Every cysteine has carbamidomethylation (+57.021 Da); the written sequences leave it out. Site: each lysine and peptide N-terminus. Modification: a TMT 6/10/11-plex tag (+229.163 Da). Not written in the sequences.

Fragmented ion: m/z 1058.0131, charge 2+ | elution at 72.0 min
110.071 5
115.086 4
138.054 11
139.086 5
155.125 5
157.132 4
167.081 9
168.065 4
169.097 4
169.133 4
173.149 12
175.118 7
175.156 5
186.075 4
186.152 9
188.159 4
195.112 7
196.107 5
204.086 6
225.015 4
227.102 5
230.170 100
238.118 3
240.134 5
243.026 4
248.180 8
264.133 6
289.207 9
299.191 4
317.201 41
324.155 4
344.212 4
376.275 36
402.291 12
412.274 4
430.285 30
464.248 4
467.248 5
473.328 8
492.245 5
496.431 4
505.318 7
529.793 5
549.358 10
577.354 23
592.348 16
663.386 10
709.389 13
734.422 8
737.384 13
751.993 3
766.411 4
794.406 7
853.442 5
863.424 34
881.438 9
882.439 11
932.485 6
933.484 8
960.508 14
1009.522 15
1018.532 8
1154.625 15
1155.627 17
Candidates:
#1 SLFCGS(+79.97)PPPEAASEK (prob. 0.99)
PTMs: phosphorylation on S6; Bonds covered: 12 of 14; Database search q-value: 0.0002; Protein: Chloride channel protein 2 (CLCN2, P51788); Protein's organism: Homo sapiens
Marked peaks:
y1 376.275
y2 505.318
y3 592.348
y4 663.386
y5 734.422
y7 960.508
y9 1154.625
b1 317.201
b2 430.285
b3 577.354
b4 737.384
b5 794.406
b2-H2O 412.274
b6-H3PO4 863.424
a1 289.207
a2 402.291
a3 549.358
a4 709.389
a5 766.411
int PP 195.112
int PE 227.102
int PPE 324.155
int PPPEA 492.245
tag ion 230.170
y9 13C 1155.627

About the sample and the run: Taxonomy: Homo sapiens. Enzymatic digestion was performed using trypsin. The instrument in this experiment was Q Exactive.